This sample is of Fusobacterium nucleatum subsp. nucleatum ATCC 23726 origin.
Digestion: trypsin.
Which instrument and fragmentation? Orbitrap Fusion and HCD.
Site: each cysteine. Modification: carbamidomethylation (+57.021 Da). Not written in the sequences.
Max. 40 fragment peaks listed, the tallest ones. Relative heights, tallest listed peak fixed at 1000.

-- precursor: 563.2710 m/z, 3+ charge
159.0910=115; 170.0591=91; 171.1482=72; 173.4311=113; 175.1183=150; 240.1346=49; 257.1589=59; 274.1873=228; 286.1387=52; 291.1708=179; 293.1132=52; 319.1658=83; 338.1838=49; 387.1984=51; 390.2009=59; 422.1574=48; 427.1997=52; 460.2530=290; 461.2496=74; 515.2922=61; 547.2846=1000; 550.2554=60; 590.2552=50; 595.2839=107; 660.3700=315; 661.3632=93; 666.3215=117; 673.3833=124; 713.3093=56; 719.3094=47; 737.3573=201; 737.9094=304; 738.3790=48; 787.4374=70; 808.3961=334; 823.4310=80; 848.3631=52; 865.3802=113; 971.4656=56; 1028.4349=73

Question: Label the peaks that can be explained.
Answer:
- y5, 547.28
- y6, 660.37
- y4, 460.25
- y2, 274.19
- y1, 175.12
- imm. W, 159.09
- b6, 865.38
- y7, 823.43
- b7, 1028.43
- internal EKYE, 550.26
- y2-NH3, 257.16
- internal YE, 293.11
- b3-NH3, 427.20
- internal GEV, 286.14
- b4-NH3, 590.26
- internal YEE, 422.16
- b5-NH3, 719.31

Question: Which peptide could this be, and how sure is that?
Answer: WEKYEEYLSGEVR
Reliability: confident, 99%